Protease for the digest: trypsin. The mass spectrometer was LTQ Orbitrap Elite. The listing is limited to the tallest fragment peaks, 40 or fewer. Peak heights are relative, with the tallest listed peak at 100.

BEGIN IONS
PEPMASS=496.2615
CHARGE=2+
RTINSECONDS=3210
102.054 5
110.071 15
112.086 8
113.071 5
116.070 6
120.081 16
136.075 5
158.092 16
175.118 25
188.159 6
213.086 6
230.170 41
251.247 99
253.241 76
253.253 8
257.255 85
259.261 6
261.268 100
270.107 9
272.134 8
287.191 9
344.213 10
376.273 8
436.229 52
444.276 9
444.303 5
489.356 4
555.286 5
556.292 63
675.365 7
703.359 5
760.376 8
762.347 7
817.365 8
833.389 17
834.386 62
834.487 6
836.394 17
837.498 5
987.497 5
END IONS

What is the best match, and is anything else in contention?
[TMT6plex]-GGPDFGGR
Confidence in the match: confident, 98%
Other possibilities: none close

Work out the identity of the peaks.
112.09 is imm R-NH3, 120.08 is imm F, 158.09 is y_1-NH3, 175.12 is y_1, 230.17 is tag ion, 270.11 is internal GPD, 272.13 is y_3-NH3, 287.19 is b_1, 344.21 is b_2, 436.23 is y_4, 556.29 is b_4, 675.37 is a_5, 703.36 is b_5, 760.38 is b_6